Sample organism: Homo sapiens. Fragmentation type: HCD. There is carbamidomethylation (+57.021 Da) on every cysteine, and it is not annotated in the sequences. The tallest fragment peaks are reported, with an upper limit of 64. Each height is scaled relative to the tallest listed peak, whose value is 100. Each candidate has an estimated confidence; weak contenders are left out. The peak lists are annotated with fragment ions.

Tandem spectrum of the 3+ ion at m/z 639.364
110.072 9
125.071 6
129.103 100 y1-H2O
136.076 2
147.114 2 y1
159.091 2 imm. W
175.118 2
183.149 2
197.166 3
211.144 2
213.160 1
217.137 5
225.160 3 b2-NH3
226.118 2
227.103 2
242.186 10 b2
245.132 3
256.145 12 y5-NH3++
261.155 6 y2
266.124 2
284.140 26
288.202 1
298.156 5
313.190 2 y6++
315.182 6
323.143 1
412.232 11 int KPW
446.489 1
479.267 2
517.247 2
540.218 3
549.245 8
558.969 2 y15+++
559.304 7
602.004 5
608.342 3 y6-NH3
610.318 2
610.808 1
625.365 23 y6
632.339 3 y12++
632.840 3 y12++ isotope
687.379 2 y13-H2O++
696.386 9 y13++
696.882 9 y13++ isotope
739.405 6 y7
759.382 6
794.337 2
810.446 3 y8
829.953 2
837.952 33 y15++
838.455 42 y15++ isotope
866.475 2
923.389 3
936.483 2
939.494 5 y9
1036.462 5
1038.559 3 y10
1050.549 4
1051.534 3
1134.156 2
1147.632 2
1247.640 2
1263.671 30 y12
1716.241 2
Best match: LKPWKPQVEANPGPLNK
ID confidence: high
Calculated mass: 1915.0680 Da